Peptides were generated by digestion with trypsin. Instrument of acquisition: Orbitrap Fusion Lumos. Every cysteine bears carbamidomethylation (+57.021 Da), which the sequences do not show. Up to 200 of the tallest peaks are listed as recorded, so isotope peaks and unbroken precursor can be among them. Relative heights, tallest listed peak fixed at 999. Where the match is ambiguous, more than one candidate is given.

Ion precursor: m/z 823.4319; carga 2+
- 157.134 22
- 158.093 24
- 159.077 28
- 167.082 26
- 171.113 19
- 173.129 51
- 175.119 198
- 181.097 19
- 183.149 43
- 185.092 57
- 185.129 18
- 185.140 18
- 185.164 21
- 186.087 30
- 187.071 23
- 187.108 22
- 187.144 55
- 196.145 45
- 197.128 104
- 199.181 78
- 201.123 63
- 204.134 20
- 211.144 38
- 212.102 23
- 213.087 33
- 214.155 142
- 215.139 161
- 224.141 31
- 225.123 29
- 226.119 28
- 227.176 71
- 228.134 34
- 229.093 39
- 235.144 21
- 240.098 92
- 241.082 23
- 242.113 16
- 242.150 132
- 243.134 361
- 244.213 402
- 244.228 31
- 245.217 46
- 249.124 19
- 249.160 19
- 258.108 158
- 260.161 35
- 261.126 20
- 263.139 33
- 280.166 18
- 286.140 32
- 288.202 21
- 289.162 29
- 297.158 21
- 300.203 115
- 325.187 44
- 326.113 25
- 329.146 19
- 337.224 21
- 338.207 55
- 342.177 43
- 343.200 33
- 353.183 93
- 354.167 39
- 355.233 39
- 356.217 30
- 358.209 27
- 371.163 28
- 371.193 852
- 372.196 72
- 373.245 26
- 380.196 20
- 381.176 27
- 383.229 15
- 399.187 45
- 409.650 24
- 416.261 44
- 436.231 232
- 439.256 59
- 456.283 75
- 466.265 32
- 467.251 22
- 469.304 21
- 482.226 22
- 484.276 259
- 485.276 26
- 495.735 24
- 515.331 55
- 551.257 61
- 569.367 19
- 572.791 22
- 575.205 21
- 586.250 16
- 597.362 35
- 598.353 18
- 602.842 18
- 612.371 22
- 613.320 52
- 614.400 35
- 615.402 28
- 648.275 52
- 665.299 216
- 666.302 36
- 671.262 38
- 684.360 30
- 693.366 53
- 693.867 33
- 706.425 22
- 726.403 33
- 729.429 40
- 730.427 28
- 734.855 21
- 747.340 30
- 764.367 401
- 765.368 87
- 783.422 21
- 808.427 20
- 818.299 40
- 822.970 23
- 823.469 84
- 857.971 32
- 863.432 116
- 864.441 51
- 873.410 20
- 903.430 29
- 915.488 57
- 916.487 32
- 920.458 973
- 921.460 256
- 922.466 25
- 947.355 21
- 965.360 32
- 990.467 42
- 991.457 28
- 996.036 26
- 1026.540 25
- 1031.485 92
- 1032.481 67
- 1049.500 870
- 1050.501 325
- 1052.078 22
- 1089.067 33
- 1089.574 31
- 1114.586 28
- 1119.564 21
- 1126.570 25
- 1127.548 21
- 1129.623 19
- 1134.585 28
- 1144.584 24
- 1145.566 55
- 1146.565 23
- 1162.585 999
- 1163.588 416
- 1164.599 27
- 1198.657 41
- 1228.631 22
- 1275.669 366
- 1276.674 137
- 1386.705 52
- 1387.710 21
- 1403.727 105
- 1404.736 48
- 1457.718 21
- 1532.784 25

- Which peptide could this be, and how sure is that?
  * IEQILEGVVNDFNR 0.99

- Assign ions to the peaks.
  - y(1), 175.119
- y(2), 289.162
- y(3), 436.231
- y(4), 551.257
- y(5), 665.299
- y(6), 764.367
- y(7), 863.432
- y(8), 920.458
- y(9), 1049.500
- y(10), 1162.585
- y(11), 1275.669
- y(12), 1403.727
- b(2), 243.134
- b(3), 371.193
- b(4), 484.276
- b(5), 597.362
- b(6), 726.403
- b(7), 783.422
- y(1)-NH3, 158.093
- y(5)-NH3, 648.275
- y(6)-NH3, 747.340
- y(8)-NH3, 903.430
- y(9)-H2O, 1031.485
- y(10)-H2O, 1144.584
- y(10)-NH3, 1145.566
- y(10)-H2O^2, 572.791
- y(12)-NH3, 1386.705
- y(12)-H2O^2, 693.366
- b(2)-H2O, 225.123
- b(3)-H2O, 353.183
- b(3)-NH3, 354.167
- b(4)-H2O, 466.265
- b(4)-NH3, 467.251
- a(2), 215.139
- a(3), 343.200
- a(4), 456.283
- a(5), 569.367
- int(EG-CO), 159.077
- int(EG), 187.071
- int(IL-CO), 199.181
- int(QI-CO), 214.155
- int(IL), 227.176
- int(EQ-H2O), 240.098
- int(QI), 242.150
- int(EQ), 258.108
- int(EGV), 286.140
- int(VND), 329.146
- int(ILE-H2O), 338.207
- int(QIL), 355.233
- int(ILE), 356.217
- b(3)+i, 372.196
- b(4)+i, 485.276
- y(5)+i, 666.302
- y(12)-H2O^2+i, 693.867
- y(6)+i, 765.368
- y(7)+i, 864.441
- y(8)+i, 921.460
- y(8)+2i, 922.466
- y(9)-H2O+i, 1032.481
- y(9)+i, 1050.501
- y(10)-NH3+i, 1146.565
- y(10)+i, 1163.588
- y(10)+2i, 1164.599
- y(11)+i, 1276.674
- y(12)-NH3+i, 1387.710
- y(12)+i, 1404.736